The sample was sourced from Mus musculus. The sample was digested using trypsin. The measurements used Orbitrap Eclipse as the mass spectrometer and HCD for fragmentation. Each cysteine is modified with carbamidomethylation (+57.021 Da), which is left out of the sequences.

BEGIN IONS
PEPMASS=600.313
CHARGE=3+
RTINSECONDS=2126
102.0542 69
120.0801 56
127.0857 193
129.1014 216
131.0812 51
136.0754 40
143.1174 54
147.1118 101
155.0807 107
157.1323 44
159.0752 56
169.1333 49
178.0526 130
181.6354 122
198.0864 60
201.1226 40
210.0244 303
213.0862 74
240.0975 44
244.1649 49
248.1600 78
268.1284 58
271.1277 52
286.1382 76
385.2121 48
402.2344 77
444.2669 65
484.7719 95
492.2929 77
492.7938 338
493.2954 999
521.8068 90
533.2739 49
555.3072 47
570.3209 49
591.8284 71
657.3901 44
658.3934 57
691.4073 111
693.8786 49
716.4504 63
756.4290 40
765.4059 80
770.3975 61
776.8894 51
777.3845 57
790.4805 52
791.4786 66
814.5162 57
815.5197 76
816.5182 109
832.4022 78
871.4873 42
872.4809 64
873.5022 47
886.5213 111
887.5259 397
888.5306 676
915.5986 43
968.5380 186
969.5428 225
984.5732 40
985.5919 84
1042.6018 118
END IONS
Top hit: (+27.99)-IEGEM(+15.99)KVPDVDIKGPK, probability 35%
Precursor neutral mass: 1797.917 Da
Fragment annotation:
immonium E 102.0542
y1-18 129.1014
y1 147.1118
y2 244.1649
b2 271.1277
y9^2 484.7719
y6 657.3901
y8 871.4873
y9 968.5380
y9 13C 969.5428